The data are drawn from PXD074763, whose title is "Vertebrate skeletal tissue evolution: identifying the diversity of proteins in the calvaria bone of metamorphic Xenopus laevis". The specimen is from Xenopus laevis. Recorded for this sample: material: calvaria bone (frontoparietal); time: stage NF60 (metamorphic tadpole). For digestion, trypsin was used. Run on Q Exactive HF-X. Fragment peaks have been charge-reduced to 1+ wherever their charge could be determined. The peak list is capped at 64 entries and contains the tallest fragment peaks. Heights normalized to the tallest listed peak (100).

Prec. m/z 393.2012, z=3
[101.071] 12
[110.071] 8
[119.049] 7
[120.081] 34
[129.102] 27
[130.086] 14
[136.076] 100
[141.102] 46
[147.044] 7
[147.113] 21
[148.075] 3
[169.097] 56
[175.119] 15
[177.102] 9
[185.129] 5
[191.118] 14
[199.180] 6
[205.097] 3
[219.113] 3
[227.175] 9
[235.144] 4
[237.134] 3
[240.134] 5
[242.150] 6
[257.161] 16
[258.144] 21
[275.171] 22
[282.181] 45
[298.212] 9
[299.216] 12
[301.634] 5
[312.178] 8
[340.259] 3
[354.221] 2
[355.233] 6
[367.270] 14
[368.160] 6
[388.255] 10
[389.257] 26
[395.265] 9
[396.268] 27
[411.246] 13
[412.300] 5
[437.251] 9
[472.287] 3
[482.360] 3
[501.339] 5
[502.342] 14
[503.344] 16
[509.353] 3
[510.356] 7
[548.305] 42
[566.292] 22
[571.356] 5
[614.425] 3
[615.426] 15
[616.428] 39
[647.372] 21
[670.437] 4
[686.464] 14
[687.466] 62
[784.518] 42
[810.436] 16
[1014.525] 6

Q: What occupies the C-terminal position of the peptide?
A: R (arginine).

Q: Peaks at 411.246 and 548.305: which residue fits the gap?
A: That is a gap of 137.059, so it matches histidine (H) (residue mass 137.059).

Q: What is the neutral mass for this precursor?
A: A neutral mass of 1176.582 Da follows from (m/z − 1.00728) × 3.

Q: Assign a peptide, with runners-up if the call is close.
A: YGFYVHVHR
Probability: 0.99

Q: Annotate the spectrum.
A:
  136.076 imm. Y
  548.305 y4
  120.081 imm. F
  647.372 y5
  810.436 y6
  175.119 y1
  411.246 y3
  110.071 imm. H
  312.178 y2
  368.160 b3
  1014.525 y8

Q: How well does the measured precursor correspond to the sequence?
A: By calculation the m/z is 393.2016, which means an error of -0.9 ppm.